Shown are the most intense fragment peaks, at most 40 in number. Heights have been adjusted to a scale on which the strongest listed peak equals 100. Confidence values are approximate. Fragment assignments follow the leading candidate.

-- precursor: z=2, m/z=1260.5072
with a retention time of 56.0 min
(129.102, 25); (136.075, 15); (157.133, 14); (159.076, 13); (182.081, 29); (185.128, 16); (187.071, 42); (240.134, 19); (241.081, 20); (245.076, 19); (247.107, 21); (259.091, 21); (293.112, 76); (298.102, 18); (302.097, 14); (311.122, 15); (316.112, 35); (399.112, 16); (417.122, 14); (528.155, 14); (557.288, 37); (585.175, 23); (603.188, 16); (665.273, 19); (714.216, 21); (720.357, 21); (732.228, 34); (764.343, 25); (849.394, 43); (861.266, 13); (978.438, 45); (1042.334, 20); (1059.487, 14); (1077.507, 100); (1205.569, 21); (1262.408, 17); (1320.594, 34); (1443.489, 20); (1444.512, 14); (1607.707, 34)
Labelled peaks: y1 182.081, y2 311.122, y9 1042.334, y14 1443.489, b2 185.128, b5 557.288, b6 720.357, b7 849.394, b8 978.438, b9 1077.507, b11 1205.569, b12 1320.594, b15 1607.707, y2-H2O 293.112, b9-H2O 1059.487, a2 157.133, internal-SA 159.076, internal-AD 187.071, internal-EE-H2O 241.081, internal-DE 245.076, internal-EE 259.091, internal-EGE-H2O 298.102, internal-EGD 302.097, internal-EGE 316.112, internal-EGDD 417.122, imm. Y 136.075
Potential peptides:
* ALEKDYEEVGADSAEGDDEGEEY, probability 99%
Elemental formula: C104H150N24O49; Calculated mass: 2518.9983 Da; Precursor mass error: +0.6 ppm; Intensity explained: 73%; Bonds covered: 12 of 22; Source protein: Tubulin alpha-1C chain (Tuba1c, P68373); Position in protein: 427-449; Residues the ladder does not order: A1-L2, E3-D5, G10-A11, S13-A14, G16-E21

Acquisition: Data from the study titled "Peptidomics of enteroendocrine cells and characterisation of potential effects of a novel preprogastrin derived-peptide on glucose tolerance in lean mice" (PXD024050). organism=Mus musculus. Prep note: protease digestion skipped. Measurements were performed with Q Exactive as the instrument.